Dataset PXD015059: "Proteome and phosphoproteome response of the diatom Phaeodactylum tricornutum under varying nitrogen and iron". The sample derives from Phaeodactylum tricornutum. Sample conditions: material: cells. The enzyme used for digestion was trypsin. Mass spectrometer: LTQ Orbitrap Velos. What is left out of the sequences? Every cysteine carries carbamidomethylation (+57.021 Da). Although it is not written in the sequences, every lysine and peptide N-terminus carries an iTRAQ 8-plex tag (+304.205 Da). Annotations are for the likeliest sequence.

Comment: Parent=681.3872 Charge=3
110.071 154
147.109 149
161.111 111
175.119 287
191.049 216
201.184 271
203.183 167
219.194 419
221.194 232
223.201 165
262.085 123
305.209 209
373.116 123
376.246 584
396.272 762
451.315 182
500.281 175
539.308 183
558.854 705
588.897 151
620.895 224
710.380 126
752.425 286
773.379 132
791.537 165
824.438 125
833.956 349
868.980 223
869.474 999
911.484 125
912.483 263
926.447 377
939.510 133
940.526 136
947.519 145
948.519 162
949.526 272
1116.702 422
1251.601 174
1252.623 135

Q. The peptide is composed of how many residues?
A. Length: 13 residues.

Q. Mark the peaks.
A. 175.119 [y1] | 791.537 [y4] | 396.272 [y4^2] | 1116.702 [y7] | 558.854 [y7^2] | 752.425 [y11^2] | 833.956 [y12^2] | 376.246 [b1] | 539.308 [b2] | 710.380 [b4] | 926.447 [b6] | 1251.601 [b9] | 305.209 [cleaved tag]

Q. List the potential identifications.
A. AYGNSEPLDIAKR (prob. 99%)

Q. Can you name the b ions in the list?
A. b1, b2, b4, b6 and b9.

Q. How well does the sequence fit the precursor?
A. Theory gives m/z 681.3879; the error is then -1.0 ppm.

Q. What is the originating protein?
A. Uncharacterized protein (PHATRDRAFT_55162, B7GDF5), residues 399 to 411.

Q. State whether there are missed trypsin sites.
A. Count: 1. Location: after K12.